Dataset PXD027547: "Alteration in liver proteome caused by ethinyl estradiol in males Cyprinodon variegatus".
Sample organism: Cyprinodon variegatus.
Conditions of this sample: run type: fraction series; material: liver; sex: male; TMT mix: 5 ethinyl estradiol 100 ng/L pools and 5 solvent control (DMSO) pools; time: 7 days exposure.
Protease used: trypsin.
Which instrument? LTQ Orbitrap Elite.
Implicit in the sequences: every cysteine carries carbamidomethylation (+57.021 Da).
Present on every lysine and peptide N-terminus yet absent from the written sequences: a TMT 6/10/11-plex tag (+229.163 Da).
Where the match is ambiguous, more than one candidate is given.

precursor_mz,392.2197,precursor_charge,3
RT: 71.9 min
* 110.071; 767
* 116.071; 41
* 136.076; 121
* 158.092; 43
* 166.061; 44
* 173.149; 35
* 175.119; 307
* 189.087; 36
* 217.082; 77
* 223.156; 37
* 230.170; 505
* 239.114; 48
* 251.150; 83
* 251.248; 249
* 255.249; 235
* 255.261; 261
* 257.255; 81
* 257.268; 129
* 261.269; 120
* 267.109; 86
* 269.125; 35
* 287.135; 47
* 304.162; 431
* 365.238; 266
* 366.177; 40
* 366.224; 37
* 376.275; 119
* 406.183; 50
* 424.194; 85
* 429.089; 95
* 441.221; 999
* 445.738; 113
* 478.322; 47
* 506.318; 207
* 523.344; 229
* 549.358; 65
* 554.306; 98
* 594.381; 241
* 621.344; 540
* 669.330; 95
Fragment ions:
110.071,H immonium
136.076,Y immonium
158.092,y1-NH3
175.119,y1
223.156,internal LH-CO
230.170,cleaved tag
239.114,internal HE-CO
251.150,internal LH
267.109,internal HE
287.135,y2-NH3
304.162,y2
365.238,a1
366.177,internal DLH
424.194,y3-NH3
441.221,y3
478.322,a2
506.318,b2
554.306,y4
621.344,b3
669.330,y5
Peptide call: YLDLHER (0.99)
Mods: only the fixed ones | Chemical formula: C50[13C]4H84N13[15N]O15 | Bonds covered: 5 of 6 | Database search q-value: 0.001 | Organism: Cyprinodon variegatus | Precursor neutral mass: 1173.637 Da | Order not fixed by the main ion series: Y1-L2